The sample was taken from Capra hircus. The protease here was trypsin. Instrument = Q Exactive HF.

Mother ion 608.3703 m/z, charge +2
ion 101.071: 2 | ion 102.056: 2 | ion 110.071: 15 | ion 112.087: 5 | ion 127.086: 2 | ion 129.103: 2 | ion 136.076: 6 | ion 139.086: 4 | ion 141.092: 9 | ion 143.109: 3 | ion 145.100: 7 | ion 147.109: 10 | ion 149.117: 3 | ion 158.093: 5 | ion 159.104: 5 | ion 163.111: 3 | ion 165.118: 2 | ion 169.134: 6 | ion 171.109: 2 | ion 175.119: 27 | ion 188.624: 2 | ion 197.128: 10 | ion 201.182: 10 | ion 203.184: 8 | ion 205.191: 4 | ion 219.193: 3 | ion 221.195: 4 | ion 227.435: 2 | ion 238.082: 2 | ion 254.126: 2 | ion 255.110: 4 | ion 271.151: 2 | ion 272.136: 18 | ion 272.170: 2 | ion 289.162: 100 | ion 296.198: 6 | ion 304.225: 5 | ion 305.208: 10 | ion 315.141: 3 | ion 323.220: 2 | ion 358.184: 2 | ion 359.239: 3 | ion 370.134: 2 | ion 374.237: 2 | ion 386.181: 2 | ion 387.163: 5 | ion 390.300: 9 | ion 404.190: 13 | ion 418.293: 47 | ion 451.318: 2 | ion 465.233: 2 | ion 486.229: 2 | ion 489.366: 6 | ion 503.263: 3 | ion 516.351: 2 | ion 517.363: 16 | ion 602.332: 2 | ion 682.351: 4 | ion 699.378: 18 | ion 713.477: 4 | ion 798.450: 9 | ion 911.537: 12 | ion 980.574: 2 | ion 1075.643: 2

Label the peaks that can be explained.
175.12 -> y1 +R, 289.16 -> y2 +N, 404.19 -> y3 +N[Deamidated], 503.26 -> y4 +V, 602.33 -> y5 +V, 699.38 -> y6 +P, 798.45 -> y7 +V, 418.29 -> b1 +[iTRAQ8plex]-L, 517.36 -> b2 +V, 713.48 -> b4 +PV, 158.09 -> y1-NH3, 271.15 -> y2-H2O, 272.14 -> y2-NH3, 386.18 -> y3-H2O, 387.16 -> y3-NH3, 486.23 -> y4-NH3, 682.35 -> y6-NH3, 390.30 -> a1, 489.37 -> a2, 169.13 -> int VP-CO, 197.13 -> int VP, 296.20 -> int VPV, 112.09 -> imm R-NH3

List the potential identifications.
[iTRAQ8plex]-LVPVVN[Deamidated]NR (confidence 99%)

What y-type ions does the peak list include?
y1, y2, y3, y4, y5, y6 and y7.

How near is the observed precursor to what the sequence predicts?
Calculated m/z 608.3718 implies an error of -2.4 ppm.

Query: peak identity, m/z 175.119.
The ion observed at m/z 175.119 is y1. It represents the last residue (R), charge 1+.

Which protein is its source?
Dystroglycan 1 (DAG1, A0A452ESY5), residues 227 to 234 (shared; other genes: 2).